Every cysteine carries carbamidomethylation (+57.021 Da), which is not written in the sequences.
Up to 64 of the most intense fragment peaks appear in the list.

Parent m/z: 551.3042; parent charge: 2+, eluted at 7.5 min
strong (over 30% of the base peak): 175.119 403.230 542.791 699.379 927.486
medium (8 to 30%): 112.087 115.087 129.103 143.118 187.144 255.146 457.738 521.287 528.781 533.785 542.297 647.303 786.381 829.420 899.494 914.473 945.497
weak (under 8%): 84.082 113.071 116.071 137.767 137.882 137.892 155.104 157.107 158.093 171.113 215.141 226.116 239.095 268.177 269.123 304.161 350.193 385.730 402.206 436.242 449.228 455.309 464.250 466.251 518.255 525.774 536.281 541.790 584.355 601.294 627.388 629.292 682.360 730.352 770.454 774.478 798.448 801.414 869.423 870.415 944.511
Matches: {"GIKREDVER": "99%"}
Mods: none
Theoretical neutral mass: 1100.5938 Da
Precursor mass error: +0.0 ppm
From protein: Elongation factor Tu (tuf, Q0RRS3)
Residues: 284-292
Taxon: Frankia alni
Ions assigned:
  175.119 y1
  542.791 precursor-NH3++
  403.230 y3
  699.379 b6
  927.486 b8
  143.118 a2
  542.297 precursor-H2O++
  457.738 y7-NH3++
  647.303 y5
  112.087 Imm-R-NH3
  914.473 y7-NH3
  899.494 a8
  786.381 y6-NH3
  798.448 b7
  171.113 b2
  629.292 y5-H2O
  518.255 y4
  158.093 y1-NH3
  304.161 y2
  466.251 y7++
  464.250 b8++
  682.360 b6-NH3
  350.193 b6++
  157.107 y1-H2O
  584.355 b5
  402.206 y6++
  770.454 a7
  84.082 Imm-K-NH3
  455.309 b4

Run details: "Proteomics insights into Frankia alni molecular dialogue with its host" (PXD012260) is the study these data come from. Species: Frankia alni ACN14a. Recorded for this sample: strain: ACN14a. Peptides were generated by digestion with trypsin. Instrument = Q Exactive.